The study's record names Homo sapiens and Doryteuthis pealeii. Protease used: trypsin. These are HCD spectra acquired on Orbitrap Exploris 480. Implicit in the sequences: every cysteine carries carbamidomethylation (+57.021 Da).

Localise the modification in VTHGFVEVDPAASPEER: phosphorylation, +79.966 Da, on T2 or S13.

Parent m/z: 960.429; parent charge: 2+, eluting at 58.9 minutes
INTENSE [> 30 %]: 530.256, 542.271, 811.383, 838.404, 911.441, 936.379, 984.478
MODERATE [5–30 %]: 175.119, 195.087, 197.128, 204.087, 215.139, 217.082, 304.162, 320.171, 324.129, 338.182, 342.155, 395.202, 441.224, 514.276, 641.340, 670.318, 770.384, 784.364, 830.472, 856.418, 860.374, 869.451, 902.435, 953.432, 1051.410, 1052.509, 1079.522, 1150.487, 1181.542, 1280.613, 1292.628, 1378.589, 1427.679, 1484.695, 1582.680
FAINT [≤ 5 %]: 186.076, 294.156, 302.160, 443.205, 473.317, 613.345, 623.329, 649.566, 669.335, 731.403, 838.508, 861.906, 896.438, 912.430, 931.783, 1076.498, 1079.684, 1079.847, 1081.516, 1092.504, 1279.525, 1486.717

The site is S13: VTHGFVEVDPAAS[Phospho]PEER. Take b5 at 542.271, y8 at 936.379 and b9 at 984.478: this evidence fits S13 and not T2.

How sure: 99%
Ions assigned:
838.404,y8-98
530.256,y4
984.478,b9
936.379,y8
911.441,precursor-98(2+)
542.271,b5
811.383,y15-98(2+)
641.340,b6
1484.695,y14-98
1280.613,y12-98
770.384,b7
338.182,b3
1181.542,y11-98
175.119,y1
1052.509,y10-98
869.451,b8
304.162,y2
953.432,y9-98
514.276,a5
395.202,b4
320.171,b3-18
195.087,internal-HG
860.374,y15(2+)
1051.410,y9
1427.679,y13-98
1582.680,y14
1292.628,b13-98
1378.589,y12
670.318,y6-98
1150.487,y10
441.224,internal-HGFV
342.155,internal-HGF
443.205,internal-THGF
613.345,a6
1279.525,y11
623.329,b6-18
861.906,y16-98(2+)